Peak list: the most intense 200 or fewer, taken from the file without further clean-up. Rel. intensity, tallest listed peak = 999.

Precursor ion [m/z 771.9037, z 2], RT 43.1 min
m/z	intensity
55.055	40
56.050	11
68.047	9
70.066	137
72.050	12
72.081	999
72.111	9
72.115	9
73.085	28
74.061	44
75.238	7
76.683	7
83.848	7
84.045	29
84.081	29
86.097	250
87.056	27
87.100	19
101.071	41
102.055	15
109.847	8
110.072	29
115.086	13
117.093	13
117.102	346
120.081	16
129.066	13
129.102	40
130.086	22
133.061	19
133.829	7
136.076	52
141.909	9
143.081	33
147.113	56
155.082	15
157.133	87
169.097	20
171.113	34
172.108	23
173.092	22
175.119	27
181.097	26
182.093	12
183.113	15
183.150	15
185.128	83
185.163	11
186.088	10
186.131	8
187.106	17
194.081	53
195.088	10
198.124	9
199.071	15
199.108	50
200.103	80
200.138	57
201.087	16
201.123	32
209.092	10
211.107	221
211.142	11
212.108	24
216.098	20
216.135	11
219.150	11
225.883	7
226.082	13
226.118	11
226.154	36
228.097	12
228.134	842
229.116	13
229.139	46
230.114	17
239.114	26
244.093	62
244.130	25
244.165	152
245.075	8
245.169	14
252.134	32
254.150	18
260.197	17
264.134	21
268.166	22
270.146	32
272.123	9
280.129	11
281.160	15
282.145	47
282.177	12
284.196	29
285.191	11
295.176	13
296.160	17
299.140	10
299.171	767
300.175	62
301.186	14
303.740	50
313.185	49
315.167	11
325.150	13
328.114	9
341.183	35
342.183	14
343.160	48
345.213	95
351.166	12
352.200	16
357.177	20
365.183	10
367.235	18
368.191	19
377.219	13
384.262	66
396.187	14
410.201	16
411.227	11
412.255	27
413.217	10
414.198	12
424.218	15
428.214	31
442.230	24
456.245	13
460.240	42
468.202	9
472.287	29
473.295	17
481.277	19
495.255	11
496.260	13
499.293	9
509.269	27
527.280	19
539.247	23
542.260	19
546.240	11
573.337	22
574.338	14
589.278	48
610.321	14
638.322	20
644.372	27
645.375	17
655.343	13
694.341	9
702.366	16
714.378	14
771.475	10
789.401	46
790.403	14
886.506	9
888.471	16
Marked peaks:
y1: 147.113
y2: 244.165
y3: 345.213
y4: 460.240
y5: 589.278
y6: 702.366
y7: 789.401
y8: 888.471
b2: 228.134
b3: 299.171
b4: 412.255
b6: 655.343
y1-H2O: 129.102
y1-NH3: 130.086
y2-H2O: 226.154
y4-H2O: 442.230
b2-NH3: 211.107
b3-H2O: 281.160
b3-NH3: 282.145
b5-NH3: 509.269
a2: 200.138
a4: 384.262
AI-CO internal: 157.133
VS-H2O internal: 169.097
TP-CO internal: 171.113
QA-CO internal: 172.108
TP-H2O internal: 181.097
SL-H2O internal: 183.113
AI internal: 185.128
VS internal: 187.106
TP internal: 199.108
QA internal: 200.103
SL internal: 201.123
NE-CO internal: 216.098
NE-H2O internal: 226.082
EV internal: 229.116
NE internal: 244.093
ED internal: 245.075
QAI internal: 313.185
NEV-H2O internal: 325.150
NEV internal: 343.160
INE internal: 357.177
AINE internal: 428.214
INEV internal: 456.245
imm(P): 70.066
imm(V): 72.081
imm(T): 74.061
imm(E-H2O): 84.045
imm(K-NH3): 84.081
imm(L/I): 86.097
imm(N): 87.056
imm(Q): 101.071
imm(E): 102.055
imm(V) iso1: 73.085
imm(L/I) iso1: 87.100
AI internal iso1: 186.131
b2 iso1: 229.139
y2 iso1: 245.169
b3 iso1: 300.175
y7 iso1: 790.403
Peptide call: VQAINEVSLEDTPK [near certain, 99%]
Modifications: none | Formula: C66H111N17O25 | Mass error: -0.6 ppm | Explained intensity: 73% | Cleavages seen: 11 of 13 | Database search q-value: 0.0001 | Protein's organism: Fructobacillus tropaeoli
Further peaks fit a co-eluting peptide: AATPTAAAELATPVTR/2 at m/z 770.92, with b2 143.081, y1 175.119, b3 244.130, b4 341.183, y4 472.287, y5 573.337, y6 644.372

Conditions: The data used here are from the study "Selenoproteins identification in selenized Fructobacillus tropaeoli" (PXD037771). In terms of species, the sample is from Fructobacillus tropaeoli. Sample conditions: strain: CRL 2034; material: cell-free extract; medium: MRSf; time: 24 h growth; extract: size-exclusion chromatography selenium peak fraction, trypsin digest. The protease used was trypsin. Spectra were acquired by HCD fragmentation; the instrument was Q Exactive HF.